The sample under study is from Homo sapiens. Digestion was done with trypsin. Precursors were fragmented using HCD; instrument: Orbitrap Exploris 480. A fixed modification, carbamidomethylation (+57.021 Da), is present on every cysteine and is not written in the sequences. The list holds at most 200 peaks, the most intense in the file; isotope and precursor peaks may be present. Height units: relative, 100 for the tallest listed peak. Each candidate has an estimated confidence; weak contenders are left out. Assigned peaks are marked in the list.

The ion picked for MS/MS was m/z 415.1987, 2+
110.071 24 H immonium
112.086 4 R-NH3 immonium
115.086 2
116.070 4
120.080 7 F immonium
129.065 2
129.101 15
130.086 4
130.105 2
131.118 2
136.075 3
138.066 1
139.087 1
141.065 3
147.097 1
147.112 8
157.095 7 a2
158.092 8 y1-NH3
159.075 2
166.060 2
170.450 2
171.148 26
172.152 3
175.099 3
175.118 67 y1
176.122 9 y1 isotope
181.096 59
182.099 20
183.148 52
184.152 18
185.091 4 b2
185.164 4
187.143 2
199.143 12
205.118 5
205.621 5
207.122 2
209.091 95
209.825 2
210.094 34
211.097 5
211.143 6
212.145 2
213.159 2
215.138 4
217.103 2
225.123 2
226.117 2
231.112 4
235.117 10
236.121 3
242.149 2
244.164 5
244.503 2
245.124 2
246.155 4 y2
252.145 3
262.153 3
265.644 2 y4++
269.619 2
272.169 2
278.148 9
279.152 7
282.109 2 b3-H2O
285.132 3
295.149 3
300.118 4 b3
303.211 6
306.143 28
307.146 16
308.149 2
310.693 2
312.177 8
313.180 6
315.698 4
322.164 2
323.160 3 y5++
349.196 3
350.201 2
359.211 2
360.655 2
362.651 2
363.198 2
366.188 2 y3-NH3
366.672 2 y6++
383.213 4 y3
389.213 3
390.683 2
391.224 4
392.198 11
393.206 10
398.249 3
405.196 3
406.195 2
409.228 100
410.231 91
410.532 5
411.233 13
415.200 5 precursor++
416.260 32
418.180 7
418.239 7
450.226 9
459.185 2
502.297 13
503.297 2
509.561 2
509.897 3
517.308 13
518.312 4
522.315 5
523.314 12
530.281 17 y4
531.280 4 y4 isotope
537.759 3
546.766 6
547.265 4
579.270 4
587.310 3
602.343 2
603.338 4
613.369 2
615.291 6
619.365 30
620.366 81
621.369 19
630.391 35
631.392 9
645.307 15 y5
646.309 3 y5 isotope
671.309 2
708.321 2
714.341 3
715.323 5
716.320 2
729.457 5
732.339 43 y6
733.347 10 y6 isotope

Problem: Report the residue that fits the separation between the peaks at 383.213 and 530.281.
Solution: The interval measures 147.068 and matches phenylalanine (F), residue mass 147.068.

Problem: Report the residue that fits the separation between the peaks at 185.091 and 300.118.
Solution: The gap amounts to 115.027; the matching residue is aspartate (D) at residue mass 115.027.

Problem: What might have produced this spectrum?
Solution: PSDFHAR, probability 99%

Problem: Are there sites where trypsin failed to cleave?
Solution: Zero.

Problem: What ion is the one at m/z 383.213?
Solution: For m/z 383.213, the assignment is y3: the last 3 residues (HAR), charge 1+.

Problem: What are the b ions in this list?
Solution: b2 and b3.

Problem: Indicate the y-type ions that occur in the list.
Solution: y1, y2, y3, y4, y5 and y6.